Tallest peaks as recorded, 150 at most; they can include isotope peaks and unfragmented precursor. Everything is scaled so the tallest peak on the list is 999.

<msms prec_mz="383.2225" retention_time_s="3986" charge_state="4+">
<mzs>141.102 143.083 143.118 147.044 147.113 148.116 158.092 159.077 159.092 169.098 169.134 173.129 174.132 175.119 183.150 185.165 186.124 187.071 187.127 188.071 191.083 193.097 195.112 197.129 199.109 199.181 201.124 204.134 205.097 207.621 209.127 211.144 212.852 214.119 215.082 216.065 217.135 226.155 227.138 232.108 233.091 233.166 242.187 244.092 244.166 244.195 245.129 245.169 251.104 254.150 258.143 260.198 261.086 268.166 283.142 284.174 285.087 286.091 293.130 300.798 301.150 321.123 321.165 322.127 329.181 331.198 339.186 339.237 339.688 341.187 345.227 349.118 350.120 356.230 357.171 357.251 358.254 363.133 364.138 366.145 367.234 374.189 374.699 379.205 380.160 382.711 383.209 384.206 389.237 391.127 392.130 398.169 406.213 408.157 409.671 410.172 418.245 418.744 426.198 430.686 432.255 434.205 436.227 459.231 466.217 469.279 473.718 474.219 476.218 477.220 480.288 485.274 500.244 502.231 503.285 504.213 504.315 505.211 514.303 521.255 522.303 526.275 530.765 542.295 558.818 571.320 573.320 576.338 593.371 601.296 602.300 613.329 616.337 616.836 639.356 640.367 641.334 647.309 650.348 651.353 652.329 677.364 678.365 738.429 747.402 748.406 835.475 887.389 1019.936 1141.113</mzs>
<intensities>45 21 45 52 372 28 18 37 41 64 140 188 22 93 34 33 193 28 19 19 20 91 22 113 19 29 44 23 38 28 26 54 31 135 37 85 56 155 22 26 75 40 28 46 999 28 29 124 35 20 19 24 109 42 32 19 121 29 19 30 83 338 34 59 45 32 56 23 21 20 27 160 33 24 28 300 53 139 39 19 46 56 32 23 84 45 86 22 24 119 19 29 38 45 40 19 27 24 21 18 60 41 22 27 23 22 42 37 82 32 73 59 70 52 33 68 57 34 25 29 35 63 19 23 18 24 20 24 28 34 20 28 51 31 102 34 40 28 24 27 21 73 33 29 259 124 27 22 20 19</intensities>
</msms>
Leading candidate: LGKN[Deamidated]AGLKPFEQVK
Confidence in the match: 65%
Fragment annotation: b3-H2O 2+ = 141.10, a2 = 143.12, y1 = 147.11, y1 isotope = 148.12, b4-NH3 2+ = 199.11, b4 2+ = 207.62, y3-H2O = 356.23, b9-NH3 2+ = 432.26, b5 = 485.27, y4 = 503.29, b10 2+ = 514.30, b6 = 542.30, y10 2+ = 558.82, y11 2+ = 616.34, y11 2+ isotope = 616.84, y5 = 650.35, y6 = 747.40, y6 isotope = 748.41

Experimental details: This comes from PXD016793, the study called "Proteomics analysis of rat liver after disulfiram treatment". The material is from Rattus norvegicus. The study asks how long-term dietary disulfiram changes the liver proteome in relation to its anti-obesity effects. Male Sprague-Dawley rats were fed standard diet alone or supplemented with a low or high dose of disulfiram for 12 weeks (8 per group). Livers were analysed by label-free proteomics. The sample: strain: Sprague-Dawley; material: liver; treatment: disulfiram; dose: 100 mg/kg body weight; medium: standard diet; time: 12 weeks. The sample was digested using trypsin. Instrument and fragmentation method: Q Exactive, HCD.